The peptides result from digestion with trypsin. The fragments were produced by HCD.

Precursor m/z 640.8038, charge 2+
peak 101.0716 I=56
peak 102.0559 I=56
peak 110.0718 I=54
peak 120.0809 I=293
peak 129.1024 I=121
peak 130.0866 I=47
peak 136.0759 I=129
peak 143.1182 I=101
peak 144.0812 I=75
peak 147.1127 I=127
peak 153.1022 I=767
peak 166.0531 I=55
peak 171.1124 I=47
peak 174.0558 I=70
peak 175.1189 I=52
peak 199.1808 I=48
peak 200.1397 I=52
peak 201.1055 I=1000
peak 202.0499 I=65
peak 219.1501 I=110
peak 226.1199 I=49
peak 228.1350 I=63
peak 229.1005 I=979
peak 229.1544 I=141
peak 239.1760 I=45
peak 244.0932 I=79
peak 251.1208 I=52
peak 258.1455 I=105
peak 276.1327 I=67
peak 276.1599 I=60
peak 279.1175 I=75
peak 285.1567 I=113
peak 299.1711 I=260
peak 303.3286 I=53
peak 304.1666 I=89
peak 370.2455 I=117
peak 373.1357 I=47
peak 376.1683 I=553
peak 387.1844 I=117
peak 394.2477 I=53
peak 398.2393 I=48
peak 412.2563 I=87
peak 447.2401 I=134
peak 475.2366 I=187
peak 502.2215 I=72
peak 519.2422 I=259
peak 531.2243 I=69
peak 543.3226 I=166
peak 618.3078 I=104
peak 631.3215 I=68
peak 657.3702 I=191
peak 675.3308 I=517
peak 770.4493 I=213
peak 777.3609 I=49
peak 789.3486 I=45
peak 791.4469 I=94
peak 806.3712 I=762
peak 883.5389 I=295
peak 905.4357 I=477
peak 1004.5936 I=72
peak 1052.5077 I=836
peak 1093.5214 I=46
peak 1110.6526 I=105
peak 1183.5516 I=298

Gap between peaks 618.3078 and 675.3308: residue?
Difference 57.0230, in line with glycine (G) (residue mass 57.0215).

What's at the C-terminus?
K, that is, lysine.

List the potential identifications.
  PMFVMGVNEEK (confidence 99%)

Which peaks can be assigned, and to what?
102.0559 (imm(E)), 120.0809 (imm(F)), 129.1024 (y1-H2O), 130.0866 (y1-NH3), 147.1127 (y1), 201.1055 (a2), 229.1005 (b2), 244.0932 (int NE), 251.1208 (int MF-CO), 258.1455 (y2-H2O), 279.1175 (int MF), 373.1357 (int NEE), 376.1683 (b3), 387.1844 (y3-H2O), 447.2401 (a4), 475.2366 (b4), 519.2422 (y4), 618.3078 (y5), 675.3308 (y6), 789.3486 (y7-NH3), 806.3712 (y7), 905.4357 (y8), 1052.5077 (y9), 1183.5516 (y10)

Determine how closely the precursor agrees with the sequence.
The expected m/z is 640.8043, making the error -0.8 ppm.

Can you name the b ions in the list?
b2, b3 and b4.

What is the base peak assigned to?
m/z 201.1055 is labelled a2, which refers to the first 2 residues (PM), charge 1+, minus CO.

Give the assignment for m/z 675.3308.
The peak at m/z 675.3308 belongs to y6, i.e. the last 6 residues (GVNEEK), charge 1+.